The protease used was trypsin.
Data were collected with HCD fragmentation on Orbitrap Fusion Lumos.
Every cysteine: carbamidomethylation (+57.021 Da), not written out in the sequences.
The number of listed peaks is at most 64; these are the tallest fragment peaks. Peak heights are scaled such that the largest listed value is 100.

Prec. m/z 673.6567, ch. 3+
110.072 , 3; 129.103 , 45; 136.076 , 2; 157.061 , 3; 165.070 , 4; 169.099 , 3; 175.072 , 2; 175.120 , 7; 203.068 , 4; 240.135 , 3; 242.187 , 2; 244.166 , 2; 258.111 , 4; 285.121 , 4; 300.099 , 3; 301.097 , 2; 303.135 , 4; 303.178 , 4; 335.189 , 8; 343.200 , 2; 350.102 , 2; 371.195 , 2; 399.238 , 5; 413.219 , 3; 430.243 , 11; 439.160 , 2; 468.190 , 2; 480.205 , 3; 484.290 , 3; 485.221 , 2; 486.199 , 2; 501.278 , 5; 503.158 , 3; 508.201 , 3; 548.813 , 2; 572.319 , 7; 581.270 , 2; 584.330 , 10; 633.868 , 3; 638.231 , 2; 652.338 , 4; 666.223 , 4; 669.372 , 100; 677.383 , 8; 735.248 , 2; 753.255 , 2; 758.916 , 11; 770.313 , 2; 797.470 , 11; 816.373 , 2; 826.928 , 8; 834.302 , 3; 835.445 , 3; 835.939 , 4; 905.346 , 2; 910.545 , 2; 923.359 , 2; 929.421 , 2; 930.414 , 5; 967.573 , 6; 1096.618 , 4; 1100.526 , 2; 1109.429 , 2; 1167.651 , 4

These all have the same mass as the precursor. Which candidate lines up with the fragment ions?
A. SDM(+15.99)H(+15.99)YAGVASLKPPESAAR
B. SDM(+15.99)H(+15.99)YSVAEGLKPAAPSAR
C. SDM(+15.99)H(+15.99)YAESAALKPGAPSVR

B
Matched fragment ions of the b and y series: 8 for A, 26 for B and 8 for C.

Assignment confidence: highly likely, 90%
Peak labels: 669.37 (y7), 430.24 (y4), 758.92 (y15(2+)), 797.47 (y8), 584.33 (y12(2+)), 826.93 (y16-NH3(2+)), 335.19 (y7(2+)), 677.38 (y14(2+)), 175.12 (y1), 572.32 (y6), 967.57 (y10), 501.28 (y5), 399.24 (y8(2+)), 666.22 (b5), 1167.65 (y12), 203.07 (b2), 258.11 (internal-AEG), 1096.62 (y11), 652.34 (y7-NH3), 110.07 (Imm-H), 503.16 (b4), 413.22 (y4-NH3), 633.87 (y13(2+)), 169.10 (internal-PA), 240.14 (internal-PAA), 835.45 (y16(2+)), 484.29 (y10(2+)), 136.08 (Imm-Y), 735.25 (b6-H2O), 175.07 (a2), 548.81 (y11(2+)), 242.19 (internal-LK), 301.10 (internal-M(+15.99)H(+15.99)), 753.26 (b6), 350.10 (b3), 371.20 (internal-AEGL), 910.55 (y9), 905.35 (b8-H2O), 439.16 (b4-CH4SO), 1109.43 (b10), 923.36 (b8), 638.23 (a5)